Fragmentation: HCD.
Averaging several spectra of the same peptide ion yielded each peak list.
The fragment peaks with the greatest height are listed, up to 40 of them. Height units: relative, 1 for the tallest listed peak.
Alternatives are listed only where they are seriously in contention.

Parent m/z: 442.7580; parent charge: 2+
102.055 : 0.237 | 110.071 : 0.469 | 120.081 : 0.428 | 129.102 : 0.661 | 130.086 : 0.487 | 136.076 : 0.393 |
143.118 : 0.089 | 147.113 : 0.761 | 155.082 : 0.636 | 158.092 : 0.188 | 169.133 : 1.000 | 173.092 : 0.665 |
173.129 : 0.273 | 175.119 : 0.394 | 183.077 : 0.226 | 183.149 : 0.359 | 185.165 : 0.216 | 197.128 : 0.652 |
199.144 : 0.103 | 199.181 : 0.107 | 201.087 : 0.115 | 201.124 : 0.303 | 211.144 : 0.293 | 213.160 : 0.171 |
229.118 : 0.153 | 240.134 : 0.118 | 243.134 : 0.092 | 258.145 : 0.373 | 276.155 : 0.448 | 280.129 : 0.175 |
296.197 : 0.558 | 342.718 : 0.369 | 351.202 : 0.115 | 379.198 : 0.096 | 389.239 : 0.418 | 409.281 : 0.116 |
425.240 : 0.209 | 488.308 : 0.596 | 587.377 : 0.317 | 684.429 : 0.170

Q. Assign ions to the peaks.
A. 147.113 -> y1, 276.155 -> y2, 389.239 -> y3, 488.308 -> y4, 587.377 -> y5, 684.429 -> y6, 342.718 -> y6++, 201.087 -> b2, 129.102 -> y1-H2O, 130.086 -> y1-NH3, 258.145 -> y2-H2O, 183.077 -> b2-H2O, 280.129 -> b3-H2O, 379.198 -> b4-H2O, 102.055 -> a1, 173.092 -> a2, 169.133 -> int PV-CO, 185.165 -> int VI-CO, 197.128 -> int PV, 199.144 -> int VV, 213.160 -> int VI, 243.134 -> int IE, 296.197 -> int PVV, 409.281 -> int PVVI

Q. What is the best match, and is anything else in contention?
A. EAPVVIEK
Confidence: 99%

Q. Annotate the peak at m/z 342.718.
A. That peak, m/z 342.718, is y6++: the last 6 residues (PVVIEK), charge 2+.

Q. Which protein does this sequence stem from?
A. Protein TonB (tonB, P02929), residues 84 to 91.

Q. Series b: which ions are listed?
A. b2.

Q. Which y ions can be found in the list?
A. y1, y2, y3, y4, y5 and y6.